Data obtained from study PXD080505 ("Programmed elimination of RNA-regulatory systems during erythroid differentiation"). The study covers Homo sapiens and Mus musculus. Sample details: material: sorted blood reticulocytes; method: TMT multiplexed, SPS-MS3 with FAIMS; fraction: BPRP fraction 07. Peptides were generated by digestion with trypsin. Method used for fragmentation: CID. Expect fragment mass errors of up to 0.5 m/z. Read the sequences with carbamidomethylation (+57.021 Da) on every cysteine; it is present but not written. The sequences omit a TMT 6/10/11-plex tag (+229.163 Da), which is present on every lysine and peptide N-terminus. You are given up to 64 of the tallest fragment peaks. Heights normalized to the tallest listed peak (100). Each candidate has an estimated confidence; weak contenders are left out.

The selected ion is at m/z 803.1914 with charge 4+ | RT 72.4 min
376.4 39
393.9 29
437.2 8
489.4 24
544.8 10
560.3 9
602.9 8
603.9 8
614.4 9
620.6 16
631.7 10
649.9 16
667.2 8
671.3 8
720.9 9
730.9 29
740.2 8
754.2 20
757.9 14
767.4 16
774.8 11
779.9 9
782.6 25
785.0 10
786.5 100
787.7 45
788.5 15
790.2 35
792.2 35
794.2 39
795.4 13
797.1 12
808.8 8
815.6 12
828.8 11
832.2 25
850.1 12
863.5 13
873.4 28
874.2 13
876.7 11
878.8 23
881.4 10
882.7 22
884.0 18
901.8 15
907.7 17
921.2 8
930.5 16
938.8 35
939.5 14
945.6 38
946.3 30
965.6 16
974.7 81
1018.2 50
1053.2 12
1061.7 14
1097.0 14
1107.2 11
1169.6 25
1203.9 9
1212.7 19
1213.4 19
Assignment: NAQAPLSLTESHLATLASSSQSPEAIK, probability 0.99
Molecular formula: C133[13C]8H235N35[15N]2O47
Theoretical neutral mass: 3208.7345 Da
Error: +0.6 ppm
Intensity explained: 43%
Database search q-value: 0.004
Protein: Dual E2 ubiquitin-conjugating enzyme/E3 ubiquitin-protein ligase BIRC6 (Birc6, O88738)
Location: 3621-3647
Precursor neutral mass: 3208.736 Da
Fragment ions: y1 376.4 | y5++ 393.9 | y2 489.4 | y3 560.3 | b4 614.4 | b12++ 740.2 | y20+++ 767.4 | y13++ 774.8 | y5 786.5 | y5 iso1 787.7 | b14++ 832.2 | y6 or b15-H2O++ 873.4 | b15++ 882.7 | b16++ 938.8 | b17++ 974.7 | b18++ 1018.2 | b19++ 1061.7 | b22++ 1212.7